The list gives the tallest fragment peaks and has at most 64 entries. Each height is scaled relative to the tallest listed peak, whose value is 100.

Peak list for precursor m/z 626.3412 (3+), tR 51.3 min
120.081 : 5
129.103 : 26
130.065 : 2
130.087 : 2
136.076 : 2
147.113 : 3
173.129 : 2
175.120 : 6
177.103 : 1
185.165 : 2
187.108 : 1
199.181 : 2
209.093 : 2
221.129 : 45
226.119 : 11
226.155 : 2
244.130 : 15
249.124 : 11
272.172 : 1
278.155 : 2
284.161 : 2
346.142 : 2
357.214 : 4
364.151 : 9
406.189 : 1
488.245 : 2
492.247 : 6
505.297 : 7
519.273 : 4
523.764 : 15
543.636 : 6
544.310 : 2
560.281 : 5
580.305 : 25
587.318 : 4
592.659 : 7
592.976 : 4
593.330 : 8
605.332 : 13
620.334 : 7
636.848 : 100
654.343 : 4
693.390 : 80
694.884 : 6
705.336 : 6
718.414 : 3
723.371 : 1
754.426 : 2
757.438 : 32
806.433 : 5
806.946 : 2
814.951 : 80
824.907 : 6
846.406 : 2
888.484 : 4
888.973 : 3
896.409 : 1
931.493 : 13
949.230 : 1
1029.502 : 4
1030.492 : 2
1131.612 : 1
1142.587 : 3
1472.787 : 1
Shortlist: {"TFDKILIANRGEIAC[Carbamidomethyl]R": "almost certain, 99%"}
Modified residues: carbamidomethylation on C15; Molecular formula: C81H137N25O24S; Share of listed intensity explained: 80%; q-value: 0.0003; Source protein: Propionyl-CoA carboxylase alpha chain, mitochondrial (Pcca, Q91ZA3)
Fragment annotation:
120.081 : 5 immonium F
129.103 : 26 ?
130.065 : 2 ?
130.087 : 2 ?
136.076 : 2 ?
147.113 : 3 ?
173.129 : 2 ?
175.120 : 6 y1
177.103 : 1 ?
185.165 : 2 ?
187.108 : 1 ?
199.181 : 2 ?
209.093 : 2 ?
221.129 : 45 a2
226.119 : 11 ?
226.155 : 2 ?
244.130 : 15 internal-DK
249.124 : 11 b2
272.172 : 1 ?
278.155 : 2 ?
284.161 : 2 ?
346.142 : 2 b3-H2O
357.214 : 4 internal-DKI
364.151 : 9 b3
406.189 : 1 y3
488.245 : 2 y8 2+
492.247 : 6 b4
505.297 : 7 y13 3+
519.273 : 4 y4
523.764 : 15 y9 2+
543.636 : 6 y14 3+
544.310 : 2 ?
560.281 : 5 ?
580.305 : 25 y10 2+
587.318 : 4 b5-H2O
592.659 : 7 y15 3+
592.976 : 4 ?
593.330 : 8 ?
605.332 : 13 b5
620.334 : 7 prec-H2O 3+
636.848 : 100 y11 2+
654.343 : 4 ?
693.390 : 80 y12 2+
694.884 : 6 ?
705.336 : 6 y6
718.414 : 3 b6
723.371 : 1 ?
754.426 : 2 ?
757.438 : 32 y13 2+
806.433 : 5 y14-NH3 2+
806.946 : 2 ?
814.951 : 80 y14 2+
824.907 : 6 ?
846.406 : 2 ?
888.484 : 4 y15 2+
888.973 : 3 ?
896.409 : 1 ?
931.493 : 13 ?
949.230 : 1 ?
1029.502 : 4 y9-NH3
1030.492 : 2 ?
1131.612 : 1 ?
1142.587 : 3 y10-NH3
1472.787 : 1 ?

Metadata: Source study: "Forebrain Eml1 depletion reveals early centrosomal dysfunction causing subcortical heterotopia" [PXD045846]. The origin of the sample is Mus musculus. Proteolysis was carried out with trypsin. Peptides were fragmented with HCD and the spectra were recorded on Q Exactive.